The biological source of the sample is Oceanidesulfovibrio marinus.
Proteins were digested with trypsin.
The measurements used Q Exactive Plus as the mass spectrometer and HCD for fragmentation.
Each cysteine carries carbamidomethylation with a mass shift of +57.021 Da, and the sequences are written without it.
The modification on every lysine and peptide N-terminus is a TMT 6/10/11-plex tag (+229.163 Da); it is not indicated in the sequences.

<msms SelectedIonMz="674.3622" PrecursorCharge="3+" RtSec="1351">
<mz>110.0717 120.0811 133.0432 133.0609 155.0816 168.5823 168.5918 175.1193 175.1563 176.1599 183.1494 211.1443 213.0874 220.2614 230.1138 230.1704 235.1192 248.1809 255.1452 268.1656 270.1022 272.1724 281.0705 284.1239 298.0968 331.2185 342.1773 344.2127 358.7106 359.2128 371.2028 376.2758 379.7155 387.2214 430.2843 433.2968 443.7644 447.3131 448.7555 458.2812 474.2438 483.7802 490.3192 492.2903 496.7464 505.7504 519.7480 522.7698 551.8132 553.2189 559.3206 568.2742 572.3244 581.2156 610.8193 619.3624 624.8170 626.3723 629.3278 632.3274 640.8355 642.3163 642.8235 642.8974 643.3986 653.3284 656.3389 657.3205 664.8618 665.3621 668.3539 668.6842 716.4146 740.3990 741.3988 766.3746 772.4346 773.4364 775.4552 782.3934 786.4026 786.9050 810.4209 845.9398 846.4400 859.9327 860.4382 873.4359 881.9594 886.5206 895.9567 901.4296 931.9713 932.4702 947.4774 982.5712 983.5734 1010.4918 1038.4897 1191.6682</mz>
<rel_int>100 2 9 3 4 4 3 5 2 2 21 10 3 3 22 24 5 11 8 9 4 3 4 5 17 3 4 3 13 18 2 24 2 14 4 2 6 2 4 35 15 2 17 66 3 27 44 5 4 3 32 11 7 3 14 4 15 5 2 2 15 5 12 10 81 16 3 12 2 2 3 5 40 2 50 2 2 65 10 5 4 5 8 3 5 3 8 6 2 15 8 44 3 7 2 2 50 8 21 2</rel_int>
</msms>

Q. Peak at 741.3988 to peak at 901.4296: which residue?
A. A difference of 160.0308 is observed; it matches cysteine (C) with carbamidomethylation, residue mass 160.0306.

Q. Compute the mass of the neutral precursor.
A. In daltons, 2020.065, from (m/z − 1.00728) × 3.

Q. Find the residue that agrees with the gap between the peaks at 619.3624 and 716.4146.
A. Peak-to-peak difference 97.0522; matches proline (P), residue mass 97.0528.

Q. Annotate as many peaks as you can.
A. 376.2758 (y1 +K), 490.3192 (y2 +N), 619.3624 (y3 +E), 716.4146 (y4 +P), 358.7106 (y4++), 773.4364 (y5 +G), 387.2214 (y5++), 886.5206 (y6 +L), 443.7644 (y6++), 983.5734 (y7 +P), 492.2903 (y7++), 640.8355 (y9++ +CH), 782.3934 (y12++ +PAD), 359.2128 (b1 +E), 458.2812 (b2 +V), 626.3723 (b4 +PA), 741.3988 (b5 +D), 901.4296 (b6 +C), 1038.4897 (b7 +H), 519.7480 (b7++), 568.2742 (b8++ +P), 624.8170 (b9++ +L), 653.3284 (b10++ +G), 766.3746 (b12++ +PE), 483.7802 (y7-NH3++), 551.8132 (y8-H2O++), 632.3274 (y9-NH3++), 331.2185 (a1), 430.2843 (a2), 873.4359 (a6), 1010.4918 (a7), 668.3539 (parent-H2O+++), 668.6842 (parent-NH3+++), 155.0816 (int GP), 183.1494 (int PL-CO), 211.1443 (int PL), 235.1192 (int HP), 268.1656 (int VPA), 270.1022 (int CH-CO), 284.1239 (int PAD), 298.0968 (int CH), 581.2156 (int PADCH), 110.0717 (Imm-H), 133.0432 (Imm-C(cam)), 230.1704 (whole tag)

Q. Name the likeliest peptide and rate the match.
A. EVPADCHPLGPENK
ID confidence: 0.90
Also possible: none

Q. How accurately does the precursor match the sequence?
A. Compared with the calculated m/z (674.3557), the error amounts to +9.6 ppm.

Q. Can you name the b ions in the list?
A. b1, b2, b4, b5, b6, b7, b8, b9, b10 and b12.

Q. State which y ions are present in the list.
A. y1, y2, y3, y4, y5, y6, y7, y9 and y12.